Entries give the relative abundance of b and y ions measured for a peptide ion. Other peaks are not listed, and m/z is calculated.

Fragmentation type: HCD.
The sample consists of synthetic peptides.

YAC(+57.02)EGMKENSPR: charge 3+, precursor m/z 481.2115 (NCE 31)
175.119	14	y1+
235.108	18	b2+
272.172	9	y2+
359.204	7	y3+
365.696	8	y6++
395.138	2	b3+
431.216	6	y7++
459.727	29	y8++
473.247	22	y4+
524.248	29	y9++
602.289	35	y5+
604.263	100	y10++
639.782	83	y11++
730.384	20	y6+
861.425	6	y7+
918.446	19	y8+
1047.489	8	y9+

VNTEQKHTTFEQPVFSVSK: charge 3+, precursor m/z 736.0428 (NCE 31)
147.113	19	y1+
214.119	35	b2+
234.145	43	y2+
315.166	9	b3+
333.213	13	y3+
382.221	20	y7++
420.245	28	y4+
469.738	6	b8++
520.262	6	b9++
567.314	31	y5+
593.796	6	b10++
658.318	19	b11++
666.382	10	y6+
700.362	4	b6+
722.347	36	b12++
763.435	100	y7+
770.873	5	b13++
891.493	6	y8+
938.469	6	b8+
997.005	20	y17++
1020.536	22	y9+
1054.026	5	y18++
1167.604	7	y10+

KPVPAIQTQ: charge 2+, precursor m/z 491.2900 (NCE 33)
147.076	87	y1+
211.642	1	b4++
226.155	15	b2+
248.124	100	y2+
303.702	4	b6++
325.223	75	b3+
367.732	6	b7++
376.183	8	y3+
418.255	7	b8++
422.276	2	b4+
489.267	2	y4+
493.313	32	b5+
560.304	1	y5+
606.397	57	b6+
657.357	16	y6+
734.456	52	b7+
756.425	1	y7+
835.504	21	b8+

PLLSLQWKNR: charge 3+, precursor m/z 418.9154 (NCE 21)
175.119	1	y1+
209.132	1	y3++
211.144	15	b2+
289.162	3	y2+
302.172	1	y4++
324.228	2	b3+
366.201	1	y5++
411.260	2	b4+
417.257	5	y3+
422.743	4	y6++
466.259	18	y7++
522.801	100	y8++
524.344	1	b5+
579.343	47	y9++
603.336	10	y4+
652.403	2	b6+
731.395	3	y5+
844.479	1	y6+
931.511	3	y7+

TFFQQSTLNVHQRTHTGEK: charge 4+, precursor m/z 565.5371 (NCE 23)
147.113	2	y1+
249.123	26	b2+
396.192	3	b3+
436.225	1	y11+++
478.749	1	y8++
507.602	2	y13+++
524.250	2	b4+
536.613	9	y14+++
547.279	7	y9++
579.299	10	y15+++
596.813	1	y10++
621.986	12	y16+++
652.309	2	b5+
652.325	2	b11++
653.834	7	y11++
671.008	100	y17+++
672.331	1	y6+
710.376	7	y12++
716.354	2	b12++
720.031	4	y18+++
760.900	4	y13++
804.416	10	y14++
868.445	18	y15++

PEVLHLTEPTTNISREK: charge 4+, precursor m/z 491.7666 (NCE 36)
147.113	5	y1+
227.103	33	b2+
260.148	2	y4++
276.155	2	y2+
288.661	28	b5++
316.690	6	y5++
326.171	38	b3+
345.203	8	b6++
349.193	2	y9+++
373.711	7	y6++
395.727	17	b7++
424.235	6	y7++
432.257	6	y3+
439.255	17	b4+
460.248	40	b8++
474.759	4	y8++
508.774	14	b9++
509.270	9	y13+++
519.289	100	y4+
523.285	31	y9++
559.298	3	b10++
576.314	40	b5+
587.807	2	y10++
632.373	45	y5+
638.331	5	y11++
689.398	13	b6+
694.873	2	y12++
746.416	49	y6+
790.446	8	b7+
847.463	29	y7+
919.488	22	b8+
948.511	12	y8+
1045.564	14	y9+
1117.589	1	b10+
1174.606	1	y10+
1275.654	1	y11+

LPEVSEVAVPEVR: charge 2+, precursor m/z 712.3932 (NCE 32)
175.119	10	y1+
211.144	27	b2+
274.187	31	y2+
340.187	51	b3+
403.230	1	y3+
439.255	17	b4+
500.283	66	y4+
526.287	5	b5+
599.351	26	y5+
655.330	7	b6+
655.851	23	y12++
670.388	68	y6+
754.398	5	b7+
769.457	48	y7+
825.435	4	b8+
898.499	29	y8+
924.504	2	b9+
985.531	100	y9+
1084.600	40	y10+
1150.599	1	b11+
1213.642	28	y11+
1310.695	4	y12+